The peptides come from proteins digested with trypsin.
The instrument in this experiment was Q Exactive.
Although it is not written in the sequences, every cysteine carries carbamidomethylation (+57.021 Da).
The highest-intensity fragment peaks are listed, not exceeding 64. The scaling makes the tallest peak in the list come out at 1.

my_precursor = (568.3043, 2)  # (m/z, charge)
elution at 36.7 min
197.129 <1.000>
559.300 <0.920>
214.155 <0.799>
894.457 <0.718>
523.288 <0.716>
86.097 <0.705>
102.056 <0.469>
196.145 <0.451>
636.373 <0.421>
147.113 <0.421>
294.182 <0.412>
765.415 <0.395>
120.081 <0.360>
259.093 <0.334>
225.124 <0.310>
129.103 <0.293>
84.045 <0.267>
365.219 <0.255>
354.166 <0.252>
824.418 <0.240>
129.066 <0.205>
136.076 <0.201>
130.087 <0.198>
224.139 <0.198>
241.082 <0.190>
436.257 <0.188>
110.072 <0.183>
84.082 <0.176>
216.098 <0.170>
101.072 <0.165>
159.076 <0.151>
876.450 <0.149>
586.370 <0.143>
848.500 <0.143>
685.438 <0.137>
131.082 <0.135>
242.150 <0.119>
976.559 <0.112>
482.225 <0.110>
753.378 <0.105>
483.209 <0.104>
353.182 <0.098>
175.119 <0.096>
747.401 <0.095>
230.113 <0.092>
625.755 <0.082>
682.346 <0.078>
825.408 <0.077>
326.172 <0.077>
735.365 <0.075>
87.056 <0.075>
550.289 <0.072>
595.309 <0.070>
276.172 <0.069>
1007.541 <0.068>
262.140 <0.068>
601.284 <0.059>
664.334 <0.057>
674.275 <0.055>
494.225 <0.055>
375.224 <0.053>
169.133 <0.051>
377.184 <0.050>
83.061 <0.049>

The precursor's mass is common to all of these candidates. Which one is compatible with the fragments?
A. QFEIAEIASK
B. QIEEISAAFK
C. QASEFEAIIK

QIEEISAAFK, listed as B. Counting the matched b and y ions gives 2 for A, 10 for B and 2 for C.

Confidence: 99%
Fragment matches:
mz,ion
84.05,immonium E-H2O
84.08,immonium K-NH3
86.10,immonium L/I
101.07,a1
102.06,immonium E
120.08,immonium F
129.10,y1-H2O
130.09,y1-NH3
131.08,internal-SA-CO
147.11,y1
159.08,internal-SA
214.16,a2
224.14,b2-H2O
225.12,b2-NH3
230.11,internal-SAA
241.08,internal-EE-H2O
242.15,b2
259.09,internal-EE
276.17,y2-H2O
294.18,y2
353.18,b3-H2O
354.17,b3-NH3
365.22,y3
377.18,internal-SAAF
436.26,y4
482.23,b4-H2O
483.21,b4-NH3
523.29,y5
559.30,parent-H2O²⁺
595.31,b5-H2O
636.37,y6
682.35,b6-H2O
747.40,y7-H2O
753.38,b7-H2O
765.42,y7
824.42,b8-H2O
825.41,b8-NH3
876.45,y8-H2O
894.46,y8
1007.54,y9